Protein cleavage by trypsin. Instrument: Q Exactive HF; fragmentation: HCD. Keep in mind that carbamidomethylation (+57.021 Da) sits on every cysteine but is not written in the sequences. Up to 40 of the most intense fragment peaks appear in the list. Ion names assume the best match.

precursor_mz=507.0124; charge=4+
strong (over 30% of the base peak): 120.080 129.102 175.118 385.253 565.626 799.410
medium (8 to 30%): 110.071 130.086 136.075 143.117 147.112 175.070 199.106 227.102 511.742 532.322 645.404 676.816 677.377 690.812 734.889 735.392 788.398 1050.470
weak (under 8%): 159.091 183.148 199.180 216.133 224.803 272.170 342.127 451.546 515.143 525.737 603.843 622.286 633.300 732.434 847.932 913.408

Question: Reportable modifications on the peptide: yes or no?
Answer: The answer is no.

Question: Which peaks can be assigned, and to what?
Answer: 175.118 y1, 385.253 y3, 532.322 y4, 645.404 y5, 603.843 y10^2, 677.377 y11^2, 734.889 y12^2, 799.410 y13^2, 847.932 y14^2, 565.626 y14^3, 622.286 b11^2, 690.812 b12^2, 175.070 a2, 199.106 PE-CO internal, 216.133 SK internal, 227.102 PE internal, 342.127 PED internal, 110.071 immonium H, 120.080 immonium F, 735.392 y12^2 13C

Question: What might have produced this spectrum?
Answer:
- DSKPEDFNRPGHIFPLR - 99%

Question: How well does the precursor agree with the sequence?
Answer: Taking 507.0130 as the calculated m/z, the error equals -1.1 ppm.